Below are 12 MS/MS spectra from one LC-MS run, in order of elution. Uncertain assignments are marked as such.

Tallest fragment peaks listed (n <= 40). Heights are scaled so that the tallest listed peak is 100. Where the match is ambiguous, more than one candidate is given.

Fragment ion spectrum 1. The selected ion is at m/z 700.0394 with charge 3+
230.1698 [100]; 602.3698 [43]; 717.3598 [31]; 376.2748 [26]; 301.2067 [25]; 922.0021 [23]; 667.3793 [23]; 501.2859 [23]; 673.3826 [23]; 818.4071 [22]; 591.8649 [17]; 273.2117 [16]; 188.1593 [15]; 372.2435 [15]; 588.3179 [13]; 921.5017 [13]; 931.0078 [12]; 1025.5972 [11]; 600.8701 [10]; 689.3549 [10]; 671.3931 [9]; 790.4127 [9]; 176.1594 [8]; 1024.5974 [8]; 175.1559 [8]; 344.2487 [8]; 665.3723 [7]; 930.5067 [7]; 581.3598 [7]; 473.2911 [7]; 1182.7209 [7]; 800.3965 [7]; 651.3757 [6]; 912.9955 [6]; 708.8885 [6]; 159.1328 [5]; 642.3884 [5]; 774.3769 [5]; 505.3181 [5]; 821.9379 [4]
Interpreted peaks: cleaved tag at 230.1698, a(1) at 273.2117, b(1) at 301.2067, a(2) at 344.2487, b(2) at 372.2435, y(1) at 376.2748, a(3) at 473.2911, b(3) at 501.2859, y(2) at 505.3181, b(4) at 588.3179, y(7)-H3PO4++ at 591.8649, y(3) at 602.3698, y(8)-H3PO4++ at 642.3884, b(9)++ at 665.3723, precursor-H3PO4+++ at 667.3793, y(4)-H3PO4 at 671.3931, b(5) at 717.3598, y(10)-H2O++ at 790.4127, b(6)-H2O at 800.3965, b(6) at 818.4071, y(7)-H3PO4 at 1182.7209
Suggested sequence: (+229.16)-AAESETPGK(+229.16)S(+79.97)PEK(+229.16)
Confidence: near certain
Theoretical neutral mass: 2097.0964 Da
Intensity explained: 69%
Protein match: Ribosomal L1 domain-containing protein 1 (RSL1D1, O76021)
Observed mass: 2097.096 Da

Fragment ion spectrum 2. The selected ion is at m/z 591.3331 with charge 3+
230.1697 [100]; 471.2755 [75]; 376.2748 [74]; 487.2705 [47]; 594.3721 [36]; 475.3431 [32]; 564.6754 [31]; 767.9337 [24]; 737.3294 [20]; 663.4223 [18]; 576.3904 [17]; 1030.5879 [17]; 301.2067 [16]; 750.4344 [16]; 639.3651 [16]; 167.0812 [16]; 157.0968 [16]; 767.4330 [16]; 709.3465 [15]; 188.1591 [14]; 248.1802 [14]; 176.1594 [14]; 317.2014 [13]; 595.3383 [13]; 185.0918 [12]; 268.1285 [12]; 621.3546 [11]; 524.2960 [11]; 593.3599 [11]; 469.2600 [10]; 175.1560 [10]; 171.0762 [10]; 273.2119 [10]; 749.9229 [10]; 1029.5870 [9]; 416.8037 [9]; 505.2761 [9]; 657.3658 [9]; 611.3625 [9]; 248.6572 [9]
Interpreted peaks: cleaved tag at 230.1697, b(1) at 317.2014, y(1) at 376.2748, y(3)++ at 416.8037, b(3)-H3PO4 at 487.2705, y(6)++ at 594.3721
Suggested sequence: (+229.16)-SST(+79.97)PEEVK(+229.16)K(+229.16)
Confidence: likely
Next best: (+229.16)-SS(+79.97)TPEEVK(+229.16)K(+229.16) - long shot
Protein match: Cofilin-1 (CFL1, P23528)
Observed mass: 1770.977 Da

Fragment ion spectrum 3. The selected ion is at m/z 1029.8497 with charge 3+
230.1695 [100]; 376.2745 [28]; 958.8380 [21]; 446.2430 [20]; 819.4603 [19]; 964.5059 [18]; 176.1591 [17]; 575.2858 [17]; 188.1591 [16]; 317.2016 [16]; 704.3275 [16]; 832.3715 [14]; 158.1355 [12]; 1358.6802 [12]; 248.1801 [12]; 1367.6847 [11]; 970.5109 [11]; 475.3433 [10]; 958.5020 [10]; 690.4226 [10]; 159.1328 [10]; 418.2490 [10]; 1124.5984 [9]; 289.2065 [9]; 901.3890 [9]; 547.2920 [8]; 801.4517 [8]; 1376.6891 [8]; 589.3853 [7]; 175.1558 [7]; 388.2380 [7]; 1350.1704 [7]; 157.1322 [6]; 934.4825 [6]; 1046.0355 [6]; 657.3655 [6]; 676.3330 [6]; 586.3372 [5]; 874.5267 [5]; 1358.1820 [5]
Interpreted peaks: cleaved tag at 230.1695, a(1) at 289.2065, b(1) at 317.2016, y(1) at 376.2745, a(2) at 418.2490, b(2) at 446.2430, y(2) at 475.3433, a(3) at 547.2920, b(3) at 575.2858, y(3) at 589.3853, a(4) at 676.3330, b(4) at 704.3275
Suggested sequence: (+229.16)-SEEEQS(+79.97)SSS(+79.97)VK(+229.16)K(+229.16)DETNVK(+229.16)
Confidence: long shot
Next best: (+229.16)-SEEEQS(+79.97)S(+79.97)SSVK(+229.16)K(+229.16)DETNVK(+229.16) - long shot; (+229.16)-SEEEQS(+79.97)SS(+79.97)SVK(+229.16)K(+229.16)DETNVK(+229.16) - long shot; (+229.16)-SEEEQSS(+79.97)S(+79.97)SVK(+229.16)K(+229.16)DETNVK(+229.16) - long shot
Observed mass: 3086.527 Da

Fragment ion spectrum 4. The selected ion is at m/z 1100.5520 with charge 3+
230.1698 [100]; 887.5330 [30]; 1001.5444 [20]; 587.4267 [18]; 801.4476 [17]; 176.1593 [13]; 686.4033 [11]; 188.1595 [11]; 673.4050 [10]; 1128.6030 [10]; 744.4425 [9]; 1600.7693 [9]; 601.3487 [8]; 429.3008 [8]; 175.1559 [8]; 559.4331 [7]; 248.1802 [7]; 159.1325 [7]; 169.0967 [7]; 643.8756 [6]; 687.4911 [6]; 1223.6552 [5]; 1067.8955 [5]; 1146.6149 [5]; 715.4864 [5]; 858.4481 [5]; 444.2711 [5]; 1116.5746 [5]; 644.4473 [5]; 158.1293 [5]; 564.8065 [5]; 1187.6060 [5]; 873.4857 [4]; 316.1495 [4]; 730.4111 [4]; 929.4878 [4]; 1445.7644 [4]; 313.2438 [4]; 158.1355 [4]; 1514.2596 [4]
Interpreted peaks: int(PA) at 169.0967, cleaved tag at 230.1698, y(3) at 316.1495, int(K(+229.16)A) at 429.3008, b(5)++ at 444.2711, a(1) at 559.4331, b(8)-H3PO4++ at 564.8065, b(1) at 587.4267, int(DGK(+229.16)A) at 601.3487, b(2) at 644.4473, y(4) at 673.4050, a(3) at 687.4911, b(3) at 715.4864, y(5) at 744.4425, y(12)++ at 801.4476, y(6) at 873.4857, b(5) at 887.5330, y(8) at 1001.5444, precursor-H3PO4+++ at 1067.8955, y(9) at 1116.5746, b(8)-H3PO4 at 1128.6030, y(10) at 1187.6060, b(12)-H3PO4 at 1600.7693
Suggested sequence: (+229.16)-K(+229.16)GAGDGS(+79.97)DEEVDGK(+229.16)ADGAEAK(+229.16)PAE
Confidence: near certain
Theoretical neutral mass: 3298.6378 Da
Intensity explained: 74%
Protein match: Myosin-9 (MYH9, P35579)
Observed mass: 3298.634 Da

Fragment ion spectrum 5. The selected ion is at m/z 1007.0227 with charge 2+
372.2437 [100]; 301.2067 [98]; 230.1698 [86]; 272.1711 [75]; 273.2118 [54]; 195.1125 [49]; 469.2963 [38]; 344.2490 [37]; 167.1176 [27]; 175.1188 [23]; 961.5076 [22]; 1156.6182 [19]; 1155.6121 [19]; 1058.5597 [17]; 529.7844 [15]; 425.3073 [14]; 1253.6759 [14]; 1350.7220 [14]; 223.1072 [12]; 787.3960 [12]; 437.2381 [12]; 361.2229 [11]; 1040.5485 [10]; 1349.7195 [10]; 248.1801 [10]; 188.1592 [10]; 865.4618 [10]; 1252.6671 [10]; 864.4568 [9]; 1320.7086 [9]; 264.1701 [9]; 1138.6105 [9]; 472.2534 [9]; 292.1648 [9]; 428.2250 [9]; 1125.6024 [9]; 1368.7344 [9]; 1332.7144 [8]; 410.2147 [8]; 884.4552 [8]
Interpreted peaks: int(PP-CO) at 167.1176, y(1) at 175.1188, int(PP) at 195.1125, cleaved tag at 230.1698, y(2) at 272.1711, a(1) at 273.2118, int(PPP) at 292.1648, b(1) at 301.2067, a(2) at 344.2490, b(2) at 372.2437, y(4)-H3PO4 at 428.2250, int(PPLE) at 437.2381, b(3) at 469.2963, y(10)-H3PO4++ at 529.7844, y(8)-H3PO4 at 864.4568, y(8)-H3PO4 iso1 at 865.4618, y(9)-H3PO4 at 961.5076, y(10)-H3PO4 at 1058.5597, y(11)-H3PO4 at 1155.6121, y(11)-H3PO4 iso1 at 1156.6182, y(12)-H3PO4 at 1252.6671, y(12)-H3PO4 iso1 at 1253.6759, y(13)-H3PO4 at 1349.7195, y(13)-H3PO4 iso1 at 1350.7220
Suggested sequence: (+229.16)-AAPPPPPPPPPLESS(+79.97)PR
Confidence: very likely
Next best: (+229.16)-AAPPPPPPPPPLES(+79.97)SPR - long shot
Theoretical neutral mass: 2012.0335 Da
Intensity explained: 83%
Protein match: E3 ubiquitin-protein ligase UBR4 (UBR4, Q5T4S7)
Observed mass: 2012.031 Da

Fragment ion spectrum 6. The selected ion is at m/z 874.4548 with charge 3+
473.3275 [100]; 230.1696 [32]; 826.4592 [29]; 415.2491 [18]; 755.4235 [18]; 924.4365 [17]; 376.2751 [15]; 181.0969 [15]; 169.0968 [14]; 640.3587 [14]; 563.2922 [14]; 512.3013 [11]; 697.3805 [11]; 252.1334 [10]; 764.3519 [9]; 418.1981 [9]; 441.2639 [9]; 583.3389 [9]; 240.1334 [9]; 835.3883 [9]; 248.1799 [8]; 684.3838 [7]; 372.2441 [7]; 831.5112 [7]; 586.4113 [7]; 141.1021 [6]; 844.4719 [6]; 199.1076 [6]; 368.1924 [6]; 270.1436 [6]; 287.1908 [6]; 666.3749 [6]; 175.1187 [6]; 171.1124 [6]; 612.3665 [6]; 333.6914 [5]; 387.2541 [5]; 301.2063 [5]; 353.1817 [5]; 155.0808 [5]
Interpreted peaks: int(AP-CO) at 141.1021, int(AP) at 169.0968, int(PT-CO) at 171.1124, int(PT-H2O) at 181.0969, int(PT) at 199.1076, cleaved tag at 230.1696, int(AAP) at 240.1334, int(APT-H2O) at 252.1334, int(APT) at 270.1436, b(1) at 301.2063, int(PAAQ) at 368.1924, b(2) at 372.2441, y(1) at 376.2751, b(3)-H3PO4 at 441.2639, y(2) at 473.3275, b(4)-H3PO4 at 512.3013, b(5)-H3PO4 at 583.3389, y(3) at 586.4113, b(6)-H3PO4 at 684.3838, b(7)-H3PO4 at 755.4235, b(6)-H2O at 764.3519, b(8)-H3PO4 at 826.4592, y(6) at 831.5112, b(7)-H2O at 835.3883, b(8) at 924.4365
Suggested sequence: (+229.16)-AAS(+79.97)AATAAPTATPAAQESGTIPK(+229.16)
Confidence: near certain
Theoretical neutral mass: 2620.3515 Da
Intensity explained: 75%
Protein match: Alkyldihydroxyacetonephosphate synthase, peroxisomal (AGPS, O00116)
Observed mass: 2620.343 Da

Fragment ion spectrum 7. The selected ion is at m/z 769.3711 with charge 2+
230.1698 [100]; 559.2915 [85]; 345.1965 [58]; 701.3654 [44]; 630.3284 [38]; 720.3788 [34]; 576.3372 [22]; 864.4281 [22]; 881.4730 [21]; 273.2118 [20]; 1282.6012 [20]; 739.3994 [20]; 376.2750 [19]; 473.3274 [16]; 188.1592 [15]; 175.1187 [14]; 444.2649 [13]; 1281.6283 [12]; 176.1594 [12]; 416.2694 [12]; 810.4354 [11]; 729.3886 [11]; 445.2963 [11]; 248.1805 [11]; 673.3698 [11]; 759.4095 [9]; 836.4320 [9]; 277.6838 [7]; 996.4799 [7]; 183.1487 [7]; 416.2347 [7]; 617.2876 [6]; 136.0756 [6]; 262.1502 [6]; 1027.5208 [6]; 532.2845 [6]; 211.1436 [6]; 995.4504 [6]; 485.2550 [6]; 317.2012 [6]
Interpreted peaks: immonium Y at 136.0756, cleaved tag at 230.1698, a(1) at 317.2012, b(1) at 345.1965, y(1) at 376.2750, a(2) at 416.2694, b(2) at 444.2649, y(2)-H3PO4 at 445.2963, b(3) at 559.2915, y(3)-H3PO4 at 576.3372, b(4) at 630.3284, a(5) at 673.3698, b(5) at 701.3654, precursor-H3PO4++ at 720.3788, y(4)-H3PO4 at 739.3994, y(5)-H3PO4 at 810.4354, a(6) at 836.4320, b(6) at 864.4281, y(6)-H3PO4 at 881.4730
Suggested sequence: (+229.16)-DVDAAYMS(+79.97)K(+229.16)
Confidence: near certain
Theoretical neutral mass: 1536.7301 Da
Intensity explained: 72%
Protein match: Keratin, type II cytoskeletal 7 (KRT7, P08729)
Observed mass: 1536.728 Da

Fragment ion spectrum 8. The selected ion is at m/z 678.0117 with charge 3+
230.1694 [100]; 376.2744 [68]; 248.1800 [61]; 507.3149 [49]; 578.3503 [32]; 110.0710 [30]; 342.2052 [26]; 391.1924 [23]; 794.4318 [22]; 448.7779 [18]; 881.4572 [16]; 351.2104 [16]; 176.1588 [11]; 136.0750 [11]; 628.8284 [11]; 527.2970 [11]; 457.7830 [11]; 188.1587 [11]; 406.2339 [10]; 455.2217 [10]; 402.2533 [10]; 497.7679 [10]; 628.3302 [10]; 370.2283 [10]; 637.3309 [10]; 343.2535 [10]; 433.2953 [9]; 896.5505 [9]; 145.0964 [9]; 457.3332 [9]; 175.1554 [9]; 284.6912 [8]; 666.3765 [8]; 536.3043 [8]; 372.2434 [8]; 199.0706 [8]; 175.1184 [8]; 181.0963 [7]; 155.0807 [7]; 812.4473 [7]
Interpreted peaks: cleaved tag at 230.1694, b(3)-H3PO4++ at 284.6912, b(4)-H3PO4++ at 342.2052, b(1) at 343.2535, y(1) at 376.2744, b(4)++ at 391.1924, b(6)-H3PO4++ at 406.2339, b(6)++ at 455.2217, y(2) at 507.3149, b(8)-H3PO4++ at 527.2970, y(3) at 578.3503, b(10)-H3PO4++ at 628.3302, b(10)-H3PO4++ iso1 at 628.8284, y(5) at 794.4318, y(6) at 881.4572
Suggested sequence: (+229.16)-LRS(+79.97)DAGLESDTAMK(+229.16)
Confidence: near certain
Theoretical neutral mass: 2031.0114 Da
Intensity explained: 57%
Protein match: Nucleolar RNA helicase 2 (DDX21, Q9NR30)
Observed mass: 2031.013 Da

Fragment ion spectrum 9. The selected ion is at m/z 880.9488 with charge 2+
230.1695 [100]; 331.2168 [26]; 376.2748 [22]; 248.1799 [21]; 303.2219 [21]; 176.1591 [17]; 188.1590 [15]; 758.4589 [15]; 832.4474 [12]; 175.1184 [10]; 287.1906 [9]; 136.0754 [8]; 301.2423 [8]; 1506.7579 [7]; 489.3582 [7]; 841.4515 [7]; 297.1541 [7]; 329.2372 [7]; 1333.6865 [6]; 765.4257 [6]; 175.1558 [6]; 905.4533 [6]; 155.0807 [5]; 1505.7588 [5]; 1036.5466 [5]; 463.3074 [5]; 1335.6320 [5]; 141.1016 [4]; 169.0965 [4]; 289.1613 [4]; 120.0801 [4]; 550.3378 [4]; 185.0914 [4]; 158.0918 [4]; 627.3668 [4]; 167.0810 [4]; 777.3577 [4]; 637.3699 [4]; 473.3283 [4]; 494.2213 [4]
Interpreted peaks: immonium Y at 136.0754, cleaved tag at 230.1695, int(PAQ) at 297.1541, a(1) at 303.2219, b(1) at 331.2168, y(1) at 376.2748, y(2) at 489.3582, b(4) at 627.3668, y(5)-H3PO4 at 758.4589, b(6) at 905.4533, y(7)-H3PO4 at 1036.5466
Suggested sequence: (+229.16)-TPAQYDAS(+79.97)ELK(+229.16)
Confidence: near certain
Theoretical neutral mass: 1759.8799 Da
Intensity explained: 52%
Observed mass: 1759.883 Da

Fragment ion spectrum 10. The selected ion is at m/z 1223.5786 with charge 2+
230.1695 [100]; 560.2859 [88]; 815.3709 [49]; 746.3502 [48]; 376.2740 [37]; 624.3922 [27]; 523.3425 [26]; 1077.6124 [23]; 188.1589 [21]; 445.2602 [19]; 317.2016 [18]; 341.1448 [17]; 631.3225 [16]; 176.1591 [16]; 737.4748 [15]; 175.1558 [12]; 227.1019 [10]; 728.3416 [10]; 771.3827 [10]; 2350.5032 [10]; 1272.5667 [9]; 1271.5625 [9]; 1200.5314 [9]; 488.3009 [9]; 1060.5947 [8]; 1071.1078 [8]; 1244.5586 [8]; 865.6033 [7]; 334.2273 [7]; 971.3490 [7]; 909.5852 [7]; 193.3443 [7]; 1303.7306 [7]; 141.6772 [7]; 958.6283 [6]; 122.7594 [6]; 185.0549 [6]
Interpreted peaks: int(PE) at 227.1019, cleaved tag at 230.1695, b(1) at 317.2016, int(PEN) at 341.1448, y(1) at 376.2740, b(2) at 445.2602, y(2) at 523.3425, b(3) at 560.2859, y(3) at 624.3922, b(4) at 631.3225, b(5)-H2O at 728.3416, y(4) at 737.4748, b(5) at 746.3502, b(6)-H3PO4 at 815.3709, y(7)-NH3 at 1060.5947, y(7) at 1077.6124, b(11)-H3PO4 at 1200.5314, b(12)-H3PO4 at 1271.5625, b(12)-H3PO4 iso1 at 1272.5667
Suggested sequence: (+229.16)-SQDADS(+79.97)PGSSGAPENLTFK(+229.16)
Confidence: very likely
Next best: (+229.16)-SQDADSPGS(+79.97)SGAPENLTFK(+229.16) - long shot; (+229.16)-SQDADSPGSS(+79.97)GAPENLTFK(+229.16) - long shot
Theoretical neutral mass: 2445.1467 Da
Intensity explained: 77%
Protein match: Afadin (AFDN, P55196)
Observed mass: 2445.143 Da

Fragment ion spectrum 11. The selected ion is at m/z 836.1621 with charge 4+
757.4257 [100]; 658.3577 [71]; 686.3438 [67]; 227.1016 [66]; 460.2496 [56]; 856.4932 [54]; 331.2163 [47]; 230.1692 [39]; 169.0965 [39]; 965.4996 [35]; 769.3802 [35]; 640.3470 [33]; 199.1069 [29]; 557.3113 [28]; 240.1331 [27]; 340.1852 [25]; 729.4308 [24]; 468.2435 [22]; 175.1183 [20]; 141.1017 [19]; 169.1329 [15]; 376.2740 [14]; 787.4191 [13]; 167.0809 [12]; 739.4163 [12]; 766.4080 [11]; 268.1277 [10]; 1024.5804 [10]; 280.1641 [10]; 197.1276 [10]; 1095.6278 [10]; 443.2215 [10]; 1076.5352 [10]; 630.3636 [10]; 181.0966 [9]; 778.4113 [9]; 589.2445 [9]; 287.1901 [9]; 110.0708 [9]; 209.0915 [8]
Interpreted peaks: int(PA-CO) at 141.1017, int(PA) at 169.0965, int(VP-CO) at 169.1329, y(1) at 175.1183, int(PT-H2O) at 181.0966, int(VP) at 197.1276, int(PT) at 199.1069, int(PE-H2O) at 209.0915, int(PE) at 227.1016, cleaved tag at 230.1692, int(PAA) at 240.1331, b(1) at 331.2163, int(PEL) at 340.1852, y(4)-NH3 at 443.2215, y(4) at 460.2496, int(PELQ) at 468.2435, b(3) at 557.3113, int(PSTSTD) at 589.2445, a(4) at 630.3636, b(4)-H2O at 640.3470, b(4) at 658.3577, y(6) at 686.3438, a(5) at 729.4308, b(5)-H2O at 739.4163, b(5) at 757.4257, y(7)-H3PO4 at 769.3802, b(6) at 856.4932, y(9)-H3PO4 at 965.4996, b(8) at 1024.5804, b(9) at 1095.6278
Suggested sequence: (+229.16)-TPETVVPAAPELQPSTSTDQPVT(+79.97)PEPTSR
Confidence: very likely
Theoretical neutral mass: 3340.6279 Da
Intensity explained: 90%
Protein match: Mediator of DNA damage checkpoint protein 1 (MDC1, Q14676)
Observed mass: 3340.619 Da

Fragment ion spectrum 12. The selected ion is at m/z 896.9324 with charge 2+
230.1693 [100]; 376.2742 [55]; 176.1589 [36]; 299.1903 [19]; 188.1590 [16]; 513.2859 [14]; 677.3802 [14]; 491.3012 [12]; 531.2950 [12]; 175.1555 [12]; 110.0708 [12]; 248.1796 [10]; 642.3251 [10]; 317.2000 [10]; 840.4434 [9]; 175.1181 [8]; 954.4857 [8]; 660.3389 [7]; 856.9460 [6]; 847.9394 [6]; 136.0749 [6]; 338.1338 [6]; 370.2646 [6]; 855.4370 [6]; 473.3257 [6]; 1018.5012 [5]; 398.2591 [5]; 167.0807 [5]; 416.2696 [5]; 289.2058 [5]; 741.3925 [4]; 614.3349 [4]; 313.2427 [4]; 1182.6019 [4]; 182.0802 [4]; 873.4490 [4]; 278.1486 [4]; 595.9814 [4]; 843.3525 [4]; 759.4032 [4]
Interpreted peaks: immonium Y at 136.0749, cleaved tag at 230.1693, y(1) at 376.2742, b(2)-H3PO4 at 398.2591, y(2) at 491.3012, b(3)-H3PO4 at 513.2859, b(4)-H3PO4 at 642.3251, y(3) at 677.3802, b(5)-H3PO4 at 741.3925, y(4) at 840.4434, precursor-H3PO4++ at 847.9394, b(6)-H3PO4 at 855.4370, y(5) at 954.4857, b(7)-H3PO4 at 1018.5012, y(7) at 1182.6019
Suggested sequence: (+229.16)-S(+79.97)VDEVNYWDK(+229.16)
Confidence: near certain
Theoretical neutral mass: 1791.8486 Da
Intensity explained: 55%
Protein match: 2-oxoisovalerate dehydrogenase subunit alpha, mitochondrial (BCKDHA, P12694)
Observed mass: 1791.850 Da

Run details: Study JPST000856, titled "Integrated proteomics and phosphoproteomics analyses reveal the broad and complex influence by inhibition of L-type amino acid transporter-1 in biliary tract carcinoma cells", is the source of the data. Material from Homo sapiens was analysed. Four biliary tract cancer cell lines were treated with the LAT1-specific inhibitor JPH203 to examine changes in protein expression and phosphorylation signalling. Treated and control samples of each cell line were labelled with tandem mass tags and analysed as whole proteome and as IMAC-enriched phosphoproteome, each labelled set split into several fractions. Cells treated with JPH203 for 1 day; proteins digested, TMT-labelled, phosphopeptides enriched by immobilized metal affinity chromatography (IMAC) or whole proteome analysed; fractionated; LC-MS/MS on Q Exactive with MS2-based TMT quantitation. Digestion of the proteins employed trypsin. Source instrument: Q Exactive.